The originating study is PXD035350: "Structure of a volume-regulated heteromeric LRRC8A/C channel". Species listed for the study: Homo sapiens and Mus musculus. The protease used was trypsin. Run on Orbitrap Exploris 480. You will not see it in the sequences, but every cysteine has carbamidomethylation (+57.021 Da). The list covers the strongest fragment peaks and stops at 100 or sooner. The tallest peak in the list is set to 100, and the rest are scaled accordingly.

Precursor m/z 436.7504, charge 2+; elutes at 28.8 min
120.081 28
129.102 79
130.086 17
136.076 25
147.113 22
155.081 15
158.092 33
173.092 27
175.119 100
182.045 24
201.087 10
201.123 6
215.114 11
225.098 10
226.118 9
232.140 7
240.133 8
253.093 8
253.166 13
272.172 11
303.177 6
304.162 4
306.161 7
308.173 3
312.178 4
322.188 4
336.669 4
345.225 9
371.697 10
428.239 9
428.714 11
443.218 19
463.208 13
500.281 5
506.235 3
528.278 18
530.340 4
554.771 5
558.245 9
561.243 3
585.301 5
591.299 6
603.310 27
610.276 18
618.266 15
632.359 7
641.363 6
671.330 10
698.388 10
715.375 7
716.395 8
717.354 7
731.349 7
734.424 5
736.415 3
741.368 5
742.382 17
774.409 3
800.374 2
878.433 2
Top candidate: LREELGR - 0.90
Precursor error: -1.5 ppm
Fragment annotation:
- 158.092: y(1)-NH3
- 175.119: y(1)
- 215.114: y(2)-NH3
- 232.140: y(2)
- 253.166: b(2)-NH3
- 312.178: b(5)-H2O++
- 345.225: y(3)
- 371.697: y(6)-NH3++
- 428.239: p-NH3++
- 500.281: a(4)
- 528.278: b(4)
- 585.301: y(5)-H2O
- 603.310: y(5)
- 641.363: b(5)
- 698.388: b(6)
- 742.382: y(6)-NH3